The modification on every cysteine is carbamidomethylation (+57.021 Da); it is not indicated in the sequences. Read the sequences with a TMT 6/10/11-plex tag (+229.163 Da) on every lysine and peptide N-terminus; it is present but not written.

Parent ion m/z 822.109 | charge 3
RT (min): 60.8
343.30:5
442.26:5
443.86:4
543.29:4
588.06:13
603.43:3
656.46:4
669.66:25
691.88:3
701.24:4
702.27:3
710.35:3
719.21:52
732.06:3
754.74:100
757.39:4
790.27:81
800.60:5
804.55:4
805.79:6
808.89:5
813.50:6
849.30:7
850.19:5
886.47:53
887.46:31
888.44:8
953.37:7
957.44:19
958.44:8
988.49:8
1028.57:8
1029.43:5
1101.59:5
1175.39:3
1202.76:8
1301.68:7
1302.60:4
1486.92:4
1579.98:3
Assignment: YQISQPEVYVAAPGESLEVR
ID confidence: 90%
PTMs: only the fixed ones
Cleavages seen: 7 of 19
Stretches of unproven order: Y1-Q5, P6-V8, P13-E15, S16-R20
Ion assignments: 603.43: y5; 886.47: y8; 443.86: y8++; 957.44: y9; 1028.57: y10; 849.30: b5; 588.06: b8++; 669.66: b9++; 719.21: b10++; 754.74: b11++; 790.27: b12++; 850.19: b5 iso1; 887.46: y8 iso1; 958.44: y9 iso1; 1029.43: y10 iso1

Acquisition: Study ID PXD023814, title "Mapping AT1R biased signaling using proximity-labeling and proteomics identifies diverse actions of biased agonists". The sample was prepared from Homo sapiens. The digesting enzyme was trypsin. Fragmentation mode: CID. MS2 resolution: low (0.5 m/z tolerance).